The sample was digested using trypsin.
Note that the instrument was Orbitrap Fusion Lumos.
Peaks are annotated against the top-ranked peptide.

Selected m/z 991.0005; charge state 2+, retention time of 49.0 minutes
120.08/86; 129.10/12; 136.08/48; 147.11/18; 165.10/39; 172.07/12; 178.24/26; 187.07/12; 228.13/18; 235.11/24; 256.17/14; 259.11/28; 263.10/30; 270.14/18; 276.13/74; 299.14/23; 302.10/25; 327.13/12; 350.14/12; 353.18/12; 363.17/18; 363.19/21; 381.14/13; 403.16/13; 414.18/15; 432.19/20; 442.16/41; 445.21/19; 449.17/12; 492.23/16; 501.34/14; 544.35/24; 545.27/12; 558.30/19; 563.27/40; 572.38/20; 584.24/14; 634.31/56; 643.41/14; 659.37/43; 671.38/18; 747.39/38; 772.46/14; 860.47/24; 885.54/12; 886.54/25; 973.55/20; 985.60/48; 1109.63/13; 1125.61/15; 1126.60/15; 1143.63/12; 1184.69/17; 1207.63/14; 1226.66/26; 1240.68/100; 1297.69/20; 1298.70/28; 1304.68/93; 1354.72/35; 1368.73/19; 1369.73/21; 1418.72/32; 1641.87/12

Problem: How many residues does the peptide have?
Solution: 18 residues long.

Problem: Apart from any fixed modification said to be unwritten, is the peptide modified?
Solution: Yes, this peptide has oxidation on M9.

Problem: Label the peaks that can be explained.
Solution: 147.11 [y1]; 363.19 [y3]; 492.23 [y4]; 563.27 [y5]; 634.31 [y6]; 747.39 [y7]; 860.47 [y8]; 973.55 [y9]; 1207.63 [y11]; 1304.68 [y12]; 276.13 [b2]; 363.17 [b3]; 129.10 [y1-H2O]; 1143.63 [y11-CH4SO]; 1240.68 [y12-CH4SO]; 1354.72 [y13-CH4SO]; 1641.87 [y16-CH4SO]; 259.11 [b2-NH3]; 432.19 [b4-H2O]; 545.27 [b5-H2O]; 256.17 [int(LAA)]; 445.21 [int(PSM(ox)L)]; 558.30 [int(PSM(ox)LL)]; 671.38 [int(PSM(ox)LLL)]; 120.08 [imm. F]

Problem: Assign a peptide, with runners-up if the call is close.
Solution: FQSSLNPSM(ox)LLLAAETDK
Certainty: 99%
Also possible: none close

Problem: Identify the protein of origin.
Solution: Sulfatase N-terminal domain-containing protein (CUB97_06665, A0A2M8M9R9), residues 101 to 118; it is shared, with other genes numbering 11.